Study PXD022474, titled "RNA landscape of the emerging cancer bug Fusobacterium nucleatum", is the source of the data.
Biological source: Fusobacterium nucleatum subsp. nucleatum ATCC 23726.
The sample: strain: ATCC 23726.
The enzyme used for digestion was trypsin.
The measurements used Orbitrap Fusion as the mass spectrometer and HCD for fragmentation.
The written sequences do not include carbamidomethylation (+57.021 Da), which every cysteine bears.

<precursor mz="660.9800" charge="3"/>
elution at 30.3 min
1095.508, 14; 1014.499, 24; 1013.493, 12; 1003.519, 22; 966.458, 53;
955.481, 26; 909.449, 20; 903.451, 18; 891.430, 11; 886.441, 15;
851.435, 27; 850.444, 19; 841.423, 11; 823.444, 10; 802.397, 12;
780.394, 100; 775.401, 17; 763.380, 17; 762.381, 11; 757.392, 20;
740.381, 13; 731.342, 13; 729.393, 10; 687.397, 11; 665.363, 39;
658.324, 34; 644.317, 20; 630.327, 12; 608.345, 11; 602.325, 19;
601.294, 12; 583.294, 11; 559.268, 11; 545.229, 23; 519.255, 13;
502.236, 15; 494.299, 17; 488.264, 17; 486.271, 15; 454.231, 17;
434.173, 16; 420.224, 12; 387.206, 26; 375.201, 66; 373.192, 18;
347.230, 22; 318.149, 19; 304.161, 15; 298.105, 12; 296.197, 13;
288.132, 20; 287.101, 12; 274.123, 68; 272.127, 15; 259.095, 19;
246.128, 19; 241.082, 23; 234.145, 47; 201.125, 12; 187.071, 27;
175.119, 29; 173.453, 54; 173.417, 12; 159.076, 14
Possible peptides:
1) ICIVDGVEEGEN(+0.98)GNFLSK (99%)
Formula: C84H133N21O32S
Monoisotopic mass: 1979.9146 Da
Error: +1.8 ppm
Backbone bonds with an ion: 15 of 17
Residues the ladder does not order: I1-C2, S17-K18
What each peak is: [(159.076, "internal EG-CO"), (187.071, "internal EG"), (201.125, "internal LS"), (234.145, "y2"), (241.082, "internal EE-H2O"), (246.128, "a2"), (259.095, "internal EE"), (272.127, "internal VDG"), (274.123, "b2"), (287.101, "internal N(+0.98)GN"), (347.230, "y3"), (373.192, "internal CIV"), (375.201, "internal NFL"), (387.206, "b3"), (486.271, "b4"), (494.299, "y4"), (583.294, "b5-H2O"), (601.294, "b5"), (608.345, "y5"), (630.327, "a6"), (658.324, "b6"), (665.363, "y6"), (757.392, "b7"), (762.381, "y7-H2O"), (780.394, "y7"), (886.441, "b8"), (891.430, "y8-H2O"), (909.449, "y8"), (966.458, "y9"), (1095.508, "y10")]